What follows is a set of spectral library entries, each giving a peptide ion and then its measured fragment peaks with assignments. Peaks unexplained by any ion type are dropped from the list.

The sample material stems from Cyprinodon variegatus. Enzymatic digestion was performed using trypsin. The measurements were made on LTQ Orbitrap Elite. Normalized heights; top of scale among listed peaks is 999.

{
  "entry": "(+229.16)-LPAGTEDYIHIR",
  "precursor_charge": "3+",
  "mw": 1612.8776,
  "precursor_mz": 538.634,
  "mz_array": [102.054,110.071,136.076,141.102,169.097,175.119,213.135,223.156,226.119,230.170,245.077,251.151,288.203,315.259,343.254,408.235,414.214,425.262,440.307,483.349,511.344,529.243,540.370,568.366,571.235,641.418,651.402,669.412,701.410,799.406,816.436,913.483,927.465,945.478],
  "intensity_array": [121,277,403,113,52,237,113,156,39,457,30,145,152,269,999,151,53,394,117,62,202,43,42,355,33,72,100,117,216,30,176,128,34,70],
  "assignment": ["imm. E","imm. H","imm. Y","int. PA-CO","int. PA","y1","y3 2+","int. IH-CO","int. PAG","whole tag","int. ED","int. IH","y2","a1","b1","y3-NH3","int. YIH","y3","b2","a3","b3","int. DYIH","a4","b4","int. PAGTED","a5","b5-H2O","b5","y5","y6-NH3","y6","b7","y7-H2O","y7"]
}
Confidence in the match: secure